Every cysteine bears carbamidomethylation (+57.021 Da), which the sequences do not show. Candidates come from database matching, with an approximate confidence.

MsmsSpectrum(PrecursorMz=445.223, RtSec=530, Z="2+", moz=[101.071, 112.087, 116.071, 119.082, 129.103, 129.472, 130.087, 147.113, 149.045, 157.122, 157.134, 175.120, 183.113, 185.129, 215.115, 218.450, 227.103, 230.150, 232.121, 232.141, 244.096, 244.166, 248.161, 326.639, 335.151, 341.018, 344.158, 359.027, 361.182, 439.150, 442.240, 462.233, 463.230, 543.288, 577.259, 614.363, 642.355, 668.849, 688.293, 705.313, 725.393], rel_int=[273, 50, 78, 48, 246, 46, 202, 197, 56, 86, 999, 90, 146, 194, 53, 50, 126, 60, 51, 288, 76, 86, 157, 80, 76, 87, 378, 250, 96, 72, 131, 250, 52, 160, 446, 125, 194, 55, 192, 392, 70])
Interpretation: ALQDTEGR
Probability: 99%
PTMs: none | Chemical formula: C35H60N12O15 | Monoisotopic mass: 888.4301 Da | Bonds covered: 6 of 7 | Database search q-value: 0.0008 | Species: Salmo salar | Neutral mass: 888.431 Da
Assigned peaks:
y1 +R	175.12
y2 +G	232.14
y3 +E	361.18
y4 +T	462.23
y5 +D	577.26
y6 +Q	705.31
b2 +AL	185.13
y2-NH3	215.12
y3-NH3	344.16
y6-NH3	688.29
a2	157.13
QD internal	244.10
imm. Q	101.07
imm. R-NH3	112.09

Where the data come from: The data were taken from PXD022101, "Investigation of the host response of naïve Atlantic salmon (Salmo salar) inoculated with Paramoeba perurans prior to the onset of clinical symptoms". Sample species: Salmo salar. Digestion of the proteins employed trypsin. Instrument used: Q Exactive. Fragmentation used: HCD.